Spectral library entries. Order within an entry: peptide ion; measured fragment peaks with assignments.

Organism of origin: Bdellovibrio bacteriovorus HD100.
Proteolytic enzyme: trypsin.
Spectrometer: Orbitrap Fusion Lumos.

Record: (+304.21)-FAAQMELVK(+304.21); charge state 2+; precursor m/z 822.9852
226.81 95
226.82 999
227.10 47
230.17 144
243.37 51
304.23 47
305.21 163 whole tag
331.39 57
388.29 73
418.30 98
426.14 52
440.28 60
451.32 344 y1
452.28 147 b1
468.28 246
483.61 51
508.34 70
523.32 126 b2
531.39 55
550.39 134 y2
581.36 92
590.35 142
594.36 118 b3
598.39 93
638.38 70
644.47 183
663.47 75 y3
722.41 77 b4
733.40 51
738.00 50
753.53 106
781.52 242
806.47 68
853.46 76 b5
922.54 52
923.55 120 y5
982.50 193 b6
1095.58 217 b7
1113.62 66
1131.65 63
1153.16 113
1153.65 87
1154.67 84
1156.17 65
1299.72 79
1483.82 139
1487.83 65
1489.85 215
1626.92 59
1650.82 66
1698.12 56
Est. probability: 99%

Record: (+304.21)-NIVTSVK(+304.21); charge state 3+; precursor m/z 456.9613
110.07 94
207.12 21
209.14 16
213.45 13
226.79 16
226.82 219
226.83 21
230.17 67
235.12 17
252.68 22
275.70 18 y2++
305.21 87 whole tag
335.22 19
353.23 54
357.73 22
362.56 39
366.73 44
387.25 27
388.29 62
391.26 37 a1
418.25 33
419.26 719 b1
426.28 170
433.60 56
450.32 41
451.32 716 y1
504.35 199 a2
508.34 49
519.34 35
527.29 24
531.34 45
532.34 999 b2
543.34 29
550.39 149 y2
590.38 29
603.42 26 a3
631.41 168 b3
637.42 143 y3
661.42 20
702.44 17
714.45 40 b4-H2O
732.46 44 b4
738.47 205 y4
745.34 23
798.50 16
801.47 68 b5-H2O
986.89 18
1156.14 19
1338.73 16
Est. probability: 99%

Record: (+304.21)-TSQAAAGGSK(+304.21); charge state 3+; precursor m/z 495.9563
226.82 741
269.68 79 y2++
288.18 82
291.75 53
297.18 68
302.18 276
305.22 150 whole tag
311.18 248
312.14 59
337.69 80
346.70 572
373.21 55
382.22 151
388.29 70
406.26 148 b1
417.77 85
451.32 270 y1
465.30 104 a2
475.28 247 b2-H2O
487.31 166
492.31 106
493.30 187 b2
510.32 114
538.35 268 y2
541.34 58
580.36 142
595.37 314 y3
620.36 56
621.35 999 b3
652.40 586 y4
664.40 90 a4
679.43 57
692.39 680 b4
723.43 158 y5
745.35 78
763.43 242 b5
818.50 61
834.47 67 b6
Est. probability: 99%

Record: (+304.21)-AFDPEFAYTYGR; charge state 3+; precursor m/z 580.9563
120.08 306 immonium F
173.09 106
201.09 118
201.12 78
218.55 90
226.82 849
226.83 299
233.18 86
252.13 65
259.09 90
279.68 68
286.14 95
305.21 232 whole tag
315.20 274
316.11 76
324.21 198
353.39 70
364.75 83
376.25 204 b1
378.18 110 y3-NH3
388.29 376
395.20 88 y3
417.16 91
418.30 94
420.99 101
433.27 156
434.26 68
451.32 548
461.30 115
475.32 131
477.04 82
496.25 218 y4
523.32 149 b2
546.40 165
548.37 91
558.36 136
562.35 368
576.37 149
633.43 189
638.35 900 b3
645.46 153
647.41 494
659.31 363 y5
661.42 375
695.39 251
718.44 999
730.35 351 y6
745.41 103
760.49 92
774.50 114
777.24 88
817.51 99
821.00 112
864.44 459 b5
877.42 273 y7
946.56 183
1155.91 97
1577.55 91
Est. probability: 99%

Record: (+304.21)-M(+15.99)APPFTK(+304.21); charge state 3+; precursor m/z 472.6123
217.13 61 internal PF-CO
223.51 14
226.63 83
226.81 39
226.83 138
230.17 33
233.18 15
245.13 23 internal PF
262.15 63
278.67 20
305.21 145 whole tag
310.67 48
314.19 43
323.23 50
341.22 17 y3-H2O++
360.26 34
379.90 41
388.25 81
388.29 29
389.74 32 y4-H2O++
431.29 61
440.27 80
447.27 87 y5++
451.32 269 y1
452.25 473 b1
459.29 165 b2-CH4SO
495.29 154 a2
514.96 20
516.27 15
522.29 46
523.29 999 b2
534.36 33 y2-H2O
551.37 28
552.37 366 y2
569.35 25
640.39 20
681.43 31 y3-H2O
699.44 116 y3
718.40 22
721.41 23
722.41 27
724.43 15
745.44 19
772.44 15
778.48 84 y4-H2O
796.49 168 y4
1155.74 17
Est. probability: 99%